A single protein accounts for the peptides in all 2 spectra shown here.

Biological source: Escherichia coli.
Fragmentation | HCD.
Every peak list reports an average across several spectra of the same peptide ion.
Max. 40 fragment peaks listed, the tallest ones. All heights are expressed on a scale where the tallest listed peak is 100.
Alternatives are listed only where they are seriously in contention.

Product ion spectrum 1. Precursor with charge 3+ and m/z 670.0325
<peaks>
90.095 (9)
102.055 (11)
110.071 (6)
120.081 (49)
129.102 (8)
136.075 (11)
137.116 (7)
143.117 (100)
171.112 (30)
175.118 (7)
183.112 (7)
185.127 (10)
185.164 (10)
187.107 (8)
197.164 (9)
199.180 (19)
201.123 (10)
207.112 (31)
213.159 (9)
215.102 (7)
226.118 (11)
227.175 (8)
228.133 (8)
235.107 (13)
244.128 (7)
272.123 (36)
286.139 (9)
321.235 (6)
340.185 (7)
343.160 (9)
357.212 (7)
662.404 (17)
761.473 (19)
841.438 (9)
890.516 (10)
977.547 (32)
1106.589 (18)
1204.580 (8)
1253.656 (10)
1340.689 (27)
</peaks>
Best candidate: GLGDVLISFESEVNNIR[Label:13C(6)15N(4)]K[Label:13C(6)15N(2)], almost certain, 99%
Ion assignments: 102.055 is imm. E | 120.081 is imm. F | 137.116 is y1-H2O | 143.117 is a2 | 171.112 is b2 | 183.112 is IS-H2O internal | 185.164 is VL-CO internal | 187.107 is DV-CO internal | 199.180 is LI-CO internal | 201.123 is IS internal | 207.112 is SF-CO internal | 213.159 is VL internal | 215.102 is DV internal | 227.175 is LI internal | 228.133 is b3 | 235.107 is SF internal | 272.123 is GDV internal | 286.139 is LGD internal | 321.235 is y2 | 343.160 is b4 | 662.404 is y5 | 761.473 is y6 | 890.516 is y7 | 977.547 is y8 | 1106.589 is y9 | 1253.656 is y10 | 1340.689 is y11

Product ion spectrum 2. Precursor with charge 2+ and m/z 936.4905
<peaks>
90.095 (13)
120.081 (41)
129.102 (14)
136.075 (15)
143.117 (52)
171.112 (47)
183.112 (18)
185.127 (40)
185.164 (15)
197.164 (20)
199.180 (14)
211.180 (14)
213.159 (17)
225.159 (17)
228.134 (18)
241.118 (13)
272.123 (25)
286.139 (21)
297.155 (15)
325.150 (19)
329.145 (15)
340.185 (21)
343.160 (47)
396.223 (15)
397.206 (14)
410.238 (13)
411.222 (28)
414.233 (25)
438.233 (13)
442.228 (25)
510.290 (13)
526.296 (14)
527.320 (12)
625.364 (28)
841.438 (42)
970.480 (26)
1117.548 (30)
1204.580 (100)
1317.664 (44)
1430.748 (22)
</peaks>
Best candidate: GLGDVLISFESEVNNIR[Label:13C(6)15N(4)], almost certain, 99%
Ion assignments: 120.081 is imm. F | 143.117 is a2 | 171.112 is b2 | 185.127 is y1 | 185.164 is VL-CO internal | 213.159 is VL internal | 228.134 is b3 | 272.123 is GDV internal | 286.139 is LGD internal | 325.150 is b4-H2O | 343.160 is b4 | 414.233 is a5 | 442.228 is b5 | 526.296 is y4 | 625.364 is y5 | 841.438 is y7 | 970.480 is y8 | 1117.548 is y9 | 1204.580 is y10 | 1317.664 is y11 | 1430.748 is y12

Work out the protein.
Thiosulfate-binding protein (cysP, P16700).

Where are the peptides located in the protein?
GLGDVLISFESEVNNIR (209-225), GLGDVLISFESEVNNIRK (209-226).

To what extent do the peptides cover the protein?
18 of 338 residues (5%).